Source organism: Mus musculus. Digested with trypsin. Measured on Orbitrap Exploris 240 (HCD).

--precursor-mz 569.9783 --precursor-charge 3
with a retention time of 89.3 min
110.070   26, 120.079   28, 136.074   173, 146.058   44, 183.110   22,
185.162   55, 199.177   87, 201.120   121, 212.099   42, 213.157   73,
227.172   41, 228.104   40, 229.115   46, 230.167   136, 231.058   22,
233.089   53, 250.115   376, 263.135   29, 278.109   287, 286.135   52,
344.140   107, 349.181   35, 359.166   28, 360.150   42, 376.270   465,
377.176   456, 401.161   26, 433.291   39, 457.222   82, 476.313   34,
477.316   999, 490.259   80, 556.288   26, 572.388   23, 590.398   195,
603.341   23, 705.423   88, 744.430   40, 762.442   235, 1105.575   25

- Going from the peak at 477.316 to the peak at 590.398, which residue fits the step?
  Gap 113.082: leucine or isoleucine (L/I), residue mass 113.084.

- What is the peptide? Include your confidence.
  NYVLIDDIGDITK[+229.1629]
Probability correct: 0.99

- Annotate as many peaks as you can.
  136.074 immonium Y | 185.162 internal-VL-CO | 199.177 internal-LI-CO | 201.120 internal-ID-CO | 213.157 internal-VL | 227.172 internal-LI | 229.115 internal-ID | 230.167 whole tag | 231.058 internal-DD | 250.115 a2 | 263.135 internal-YV | 278.109 b2 | 286.135 internal-DIG | 344.140 internal-IDD | 349.181 a3 | 359.166 b3-H2O | 360.150 b3-NH3 | 376.270 y1 | 377.176 b3 | 401.161 internal-DDIG | 457.222 internal-LIDD | 477.316 y2 | 490.259 b4 | 572.388 y3-H2O | 590.398 y3 | 603.341 b5 | 705.423 y4 | 744.430 y5-H2O | 762.442 y5 | 1105.575 y8

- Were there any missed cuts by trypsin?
  No missed sites.